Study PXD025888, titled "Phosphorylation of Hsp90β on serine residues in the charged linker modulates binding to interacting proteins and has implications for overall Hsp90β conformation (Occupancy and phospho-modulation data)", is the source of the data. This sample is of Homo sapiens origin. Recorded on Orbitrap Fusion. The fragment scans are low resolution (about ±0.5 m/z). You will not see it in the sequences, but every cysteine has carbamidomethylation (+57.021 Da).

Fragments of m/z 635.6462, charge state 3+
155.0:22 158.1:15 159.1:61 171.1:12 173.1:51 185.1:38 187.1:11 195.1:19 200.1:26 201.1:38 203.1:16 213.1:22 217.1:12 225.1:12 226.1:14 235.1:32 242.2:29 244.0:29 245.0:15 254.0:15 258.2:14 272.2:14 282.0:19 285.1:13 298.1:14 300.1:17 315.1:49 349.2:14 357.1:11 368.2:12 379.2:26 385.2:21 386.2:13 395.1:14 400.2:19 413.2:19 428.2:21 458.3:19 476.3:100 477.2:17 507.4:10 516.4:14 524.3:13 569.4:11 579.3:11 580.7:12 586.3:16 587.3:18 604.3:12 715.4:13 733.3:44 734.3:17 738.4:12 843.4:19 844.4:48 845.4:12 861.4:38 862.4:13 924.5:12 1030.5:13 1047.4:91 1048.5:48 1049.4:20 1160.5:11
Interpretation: ETSLAENIWQEQPHSK[Label:13C(6)15N(2)], probability 0.99
Molecular formula: C76[13C]6H125N21[15N]2O29 | Theoretical neutral mass: 1903.9156 Da | Mass error: +0.6 ppm | Cleavages seen: 10 of 15 | Protein match: Mitotic checkpoint serine/threonine-protein kinase BUB1 beta (BUB1B, O60566) | Organism: Homo sapiens | Observed mass: 1903.917 Da
Ions assigned:
155.0 → y1
242.2 → y2
379.2 → y3
476.3 → y4
604.3 → y5
733.3 → y6
861.4 → y7
1047.4 → y8
524.3 → y8++
1160.5 → y9
580.7 → y9++
738.4 → y12++
225.1 → y2-NH3
586.3 → y5-H2O
843.4 → y7-H2O
844.4 → y7-NH3
1030.5 → y8-NH3
213.1 → b2-H2O
300.1 → b3-H2O
413.2 → b4-H2O
203.1 → a2
715.4 → b12++ or y6-H2O
159.1 → imm. W
477.2 → y4 isotope
734.3 → y6 isotope
845.4 → y7-NH3 isotope
862.4 → y7 isotope
1048.5 → y8 isotope